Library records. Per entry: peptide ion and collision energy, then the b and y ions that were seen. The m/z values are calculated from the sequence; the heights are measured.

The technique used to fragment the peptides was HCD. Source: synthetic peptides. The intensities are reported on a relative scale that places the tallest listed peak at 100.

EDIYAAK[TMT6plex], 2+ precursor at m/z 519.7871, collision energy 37
245.08   75 (b2)
358.16   15 (b3)
376.28   43 (y1)
447.31   89 (y2)
518.35   100 (y3)
681.41   58 (y4)
794.50   3 (y5)

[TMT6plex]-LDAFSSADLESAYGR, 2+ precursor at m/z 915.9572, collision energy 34
175.12   19 (y1)
232.14   6 (y2)
343.25   44 (b1)
395.20   6 (y3)
458.28   100 (b2)
466.24   6 (y4)
529.32   31 (b3)
553.27   44 (y5)
676.39   25 (b4)
763.42   12 (b5)
795.40   81 (y7)
850.45   6 (b6)
910.43   6 (y8)
921.49   6 (b7)
981.46   6 (y9)
1036.51   62 (b8)
1068.50   12 (y10)
1149.60   6 (b9)
1155.53   19 (y11)
1278.64   12 (b10)
1302.60   12 (y12)
1373.63   38 (y13)
1488.66   19 (y14)

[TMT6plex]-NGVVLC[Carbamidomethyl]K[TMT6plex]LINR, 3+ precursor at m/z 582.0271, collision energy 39
175.12   100 (y1)
289.16   14 (y2)
344.21   33 (b1)
401.23   29 (b2)
402.25   14 (y3)
436.80   7 (y5^2+)
500.30   64 (b3)
515.33   15 (y4)
516.81   12 (y6^2+)
573.35   12 (y7^2+)
599.37   59 (b4)
615.38   81 (b7^2+)
622.89   18 (y8^2+)
671.92   59 (b8^2+)
672.42   39 (y9^2+)
700.93   33 (y10^2+)
712.46   22 (b5)
728.46   25 (b9^2+)
785.48   68 (b10^2+)
1032.62   8 (y6)
1145.70   6 (y7)
1244.77   9 (y8)

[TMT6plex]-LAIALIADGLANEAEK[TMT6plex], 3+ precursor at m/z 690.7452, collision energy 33
343.25   2 (b1)
376.28   35 (y1)
410.22   1 (y5^2+)
414.29   4 (b2)
505.32   43 (y2)
527.38   11 (b3)
576.36   63 (y3)
598.41   35 (b4)
705.40   21 (y4)
711.50   100 (b5)
819.44   47 (y5)
824.58   35 (b6)
890.48   30 (y6)
895.62   11 (b7)
1003.56   2 (y7)
1010.64   11 (b8)
1060.58   4 (y8)
1067.67   31 (b9)
1175.61   3 (y9)
1180.75   6 (b10)
1246.65   3 (y10)
1251.79   3 (b11)

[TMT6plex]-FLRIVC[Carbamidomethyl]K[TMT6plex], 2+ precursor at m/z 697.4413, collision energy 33
376.28   100 (y1)
377.24   67 (b1)
452.78   11 (y5^2+)
490.32   44 (b2)
509.33   33 (y6^2+)
536.31   89 (y2)
635.37   78 (y3)
646.42   67 (b3)
748.46   100 (y4)
759.51   22 (b4)
858.58   22 (b5)
904.56   11 (y5)
1017.64   22 (y6)

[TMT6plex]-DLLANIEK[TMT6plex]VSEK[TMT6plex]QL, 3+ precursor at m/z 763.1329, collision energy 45
345.20   100 (b1)
458.28   58 (b2)
571.37   40 (b3)
617.42   13 (y3)
642.40   24 (b4)
645.41   6 (y7^2+)
678.42   10 (b8^2+)
709.93   2 (y8^2+)
727.95   2 (b9^2+)
746.46   5 (y4)
756.45   32 (b5)
771.47   2 (b10^2+)
833.49   13 (y5)
835.99   2 (b11^2+)
859.02   3 (y11^2+)
869.53   10 (b6)
915.56   2 (y12^2+)
932.56   10 (y6)
998.57   9 (b7)

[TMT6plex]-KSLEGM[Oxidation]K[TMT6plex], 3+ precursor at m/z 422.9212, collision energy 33
262.16   18 (y2^2+)
290.67   11 (y3^2+)
376.28   100 (y1)
445.30   96 (b2)
523.31   14 (y2)
558.38   66 (b3)
580.33   54 (y3)
687.42   22 (b4)
709.38   15 (y4)
744.45   9 (b5)

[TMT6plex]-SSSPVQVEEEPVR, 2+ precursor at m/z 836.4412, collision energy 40
175.12   90 (y1)
274.19   4 (y2)
317.20   40 (b1)
371.24   100 (y3)
404.23   39 (b2)
491.27   68 (b3)
500.28   37 (y4)
588.32   4 (b4)
629.33   28 (y5)
687.39   49 (b5)
758.37   9 (y6)
815.45   60 (b6)
857.44   12 (y7)
914.51   16 (b7)
985.49   11 (y8)
1043.56   18 (b8)
1084.56   6 (y9)
1172.60   10 (b9)
1181.62   28 (y10)
1268.65   9 (y11)
1301.64   7 (b10)
1355.68   12 (y12)

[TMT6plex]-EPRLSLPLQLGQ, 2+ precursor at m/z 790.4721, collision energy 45
147.08   40 (y1)
204.10   41 (y2)
359.21   100 (b1)
456.27   6 (b2)
463.29   15 (b6^2+)
511.81   47 (b7^2+)
568.36   23 (b8^2+)
611.37   2 (y11^2+)
612.37   13 (b3)
632.38   33 (b9^2+)
655.38   6 (y6)
717.44   3 (b11^2+)
725.45   6 (b4)
768.46   7 (y7)
812.48   14 (b5)
925.57   12 (b6)
1022.62   7 (b7)
1135.70   16 (b8)
1221.73   34 (y11)
1263.76   6 (b9)

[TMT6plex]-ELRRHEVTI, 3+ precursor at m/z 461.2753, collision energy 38
132.10   52 (y1)
233.15   69 (y2)
314.70   7 (b3^2+)
332.22   3 (y3)
359.21   100 (b1)
392.75   45 (b4^2+)
455.76   69 (y7^2+)
472.30   7 (b2)
512.31   97 (y8^2+)
525.80   45 (b6^2+)
575.34   10 (b7^2+)
598.32   7 (y5)
625.86   7 (b8^2+)
754.42   3 (y6)

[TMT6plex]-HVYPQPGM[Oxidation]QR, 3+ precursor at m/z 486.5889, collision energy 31
175.12   12 (y1)
184.12   2 (b1^2+)
233.65   4 (b2^2+)
302.65   11 (y5^2+)
303.18   2 (y2)
315.18   10 (b3^2+)
363.71   3 (b4^2+)
367.23   52 (b1)
415.20   5 (y7^2+)
427.74   2 (b5^2+)
466.30   88 (b2)
507.23   7 (y4)
604.29   94 (y5)
629.36   100 (b3)
642.32   3 (b9^2+)
732.35   5 (y6)
829.40   10 (y7)
854.47   6 (b5)